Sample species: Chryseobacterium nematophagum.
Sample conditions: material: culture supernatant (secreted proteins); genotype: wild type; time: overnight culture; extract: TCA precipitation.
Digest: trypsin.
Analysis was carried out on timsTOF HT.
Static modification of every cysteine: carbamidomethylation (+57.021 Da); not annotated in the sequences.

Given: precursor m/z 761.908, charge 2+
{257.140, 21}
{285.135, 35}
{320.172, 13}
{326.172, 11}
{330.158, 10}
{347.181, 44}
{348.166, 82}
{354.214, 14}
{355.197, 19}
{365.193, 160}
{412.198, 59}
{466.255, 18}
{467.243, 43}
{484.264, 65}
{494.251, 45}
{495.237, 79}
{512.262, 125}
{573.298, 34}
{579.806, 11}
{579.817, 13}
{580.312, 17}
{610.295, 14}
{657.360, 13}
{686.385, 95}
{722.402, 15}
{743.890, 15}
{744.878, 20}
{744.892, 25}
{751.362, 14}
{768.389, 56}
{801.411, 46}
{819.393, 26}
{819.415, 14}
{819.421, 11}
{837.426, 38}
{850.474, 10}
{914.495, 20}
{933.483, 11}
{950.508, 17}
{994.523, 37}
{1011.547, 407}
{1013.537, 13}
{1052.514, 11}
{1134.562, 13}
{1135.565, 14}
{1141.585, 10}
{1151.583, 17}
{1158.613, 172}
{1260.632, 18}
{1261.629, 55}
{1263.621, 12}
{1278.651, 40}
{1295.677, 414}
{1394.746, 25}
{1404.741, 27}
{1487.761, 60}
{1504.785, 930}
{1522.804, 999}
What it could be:
  QVHFPIDISNQPK - high
Modifications: none
Molecular formula: C69H107N19O20
Monoisotopic mass: 1521.7940 Da
Share of listed intensity explained: 70%
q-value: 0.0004
Protein: T9SS C-terminal target domain-containing protein (D1632_04245, A0A3M7LGH3)
Position in protein: 199-211
Residues whose order the peaks leave open: S9-N10, Q11-K13
Assignments:
{257.140, 21} (HF-CO internal)
{285.135, 35} (HF internal)
{320.172, 13} (unknown)
{326.172, 11} (PID internal)
{330.158, 10} (unknown)
{347.181, 44} (b3-H2O)
{348.166, 82} (b3-NH3)
{354.214, 14} (y3-H2O)
{355.197, 19} (y3-NH3)
{365.193, 160} (b3)
{412.198, 59} (unknown)
{466.255, 18} (unknown)
{467.243, 43} (b8-NH3²⁺)
{484.264, 65} (a4)
{494.251, 45} (b4-H2O)
{495.237, 79} (b4-NH3)
{512.262, 125} (b4)
{573.298, 34} (y5)
{579.806, 11} (y10²⁺)
{579.817, 13} (unknown)
{580.312, 17} (unknown)
{610.295, 14} (unknown)
{657.360, 13} (unknown)
{686.385, 95} (y6)
{722.402, 15} (b6)
{743.890, 15} (unknown)
{744.878, 20} (unknown)
{744.892, 25} (unknown)
{751.362, 14} (unknown)
{768.389, 56} (unknown)
{801.411, 46} (y7)
{819.393, 26} (unknown)
{819.415, 14} (b7-H2O)
{819.421, 11} (unknown)
{837.426, 38} (b7)
{850.474, 10} (unknown)
{914.495, 20} (y8)
{933.483, 11} (b8-NH3)
{950.508, 17} (b8)
{994.523, 37} (y9-NH3)
{1011.547, 407} (y9)
{1013.537, 13} (unknown)
{1052.514, 11} (unknown)
{1134.562, 13} (b10-NH3)
{1135.565, 14} (b10-NH3+i)
{1141.585, 10} (y10-NH3)
{1151.583, 17} (b10)
{1158.613, 172} (y10)
{1260.632, 18} (unknown)
{1261.629, 55} (b11-H2O)
{1263.621, 12} (unknown)
{1278.651, 40} (y11-NH3)
{1295.677, 414} (y11)
{1394.746, 25} (y12)
{1404.741, 27} (unknown)
{1487.761, 60} (unknown)
{1504.785, 930} (unknown)
{1522.804, 999} (prec)